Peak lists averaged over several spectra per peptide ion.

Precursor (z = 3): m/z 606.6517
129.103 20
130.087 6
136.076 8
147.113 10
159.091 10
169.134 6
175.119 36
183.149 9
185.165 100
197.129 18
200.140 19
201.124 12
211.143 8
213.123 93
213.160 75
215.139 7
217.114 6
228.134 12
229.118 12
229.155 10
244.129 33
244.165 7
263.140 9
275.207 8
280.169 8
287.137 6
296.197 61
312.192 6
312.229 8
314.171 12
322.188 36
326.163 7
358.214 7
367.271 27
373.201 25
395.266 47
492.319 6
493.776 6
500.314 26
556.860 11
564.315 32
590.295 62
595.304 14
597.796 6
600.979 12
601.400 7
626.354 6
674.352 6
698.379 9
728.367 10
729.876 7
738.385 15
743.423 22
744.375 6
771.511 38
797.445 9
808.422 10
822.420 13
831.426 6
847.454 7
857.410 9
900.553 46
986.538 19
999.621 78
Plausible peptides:
- WRQLNVFEGERVER [good, 90%]
Intensity explained: 14% | Backbone bonds with an ion: 7 of 13 | From protein: DNA-directed RNA polymerase subunit beta' (rpoC, P0A8T7) | Location: 1193-1206 | Species: Escherichia coli | Residues whose order the peaks leave open: W1-R2, L4-N5, F7-E8, G9-E10, R11-E13
Marked peaks:
175.119  y1
280.169  y4 2+
373.201  y6 2+
674.352  y11 2+
738.385  y12 2+
698.379  b5
797.445  b6
822.420  b13 2+
287.137  y2-NH3
728.367  y6-NH3
857.410  y7-NH3
729.876  y12-NH3 2+
326.163  b2-NH3
600.979  parent-NH3 3+
159.091  imm. W

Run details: Sampled organism(s): Escherichia coli. The technique used to fragment the peptides was HCD.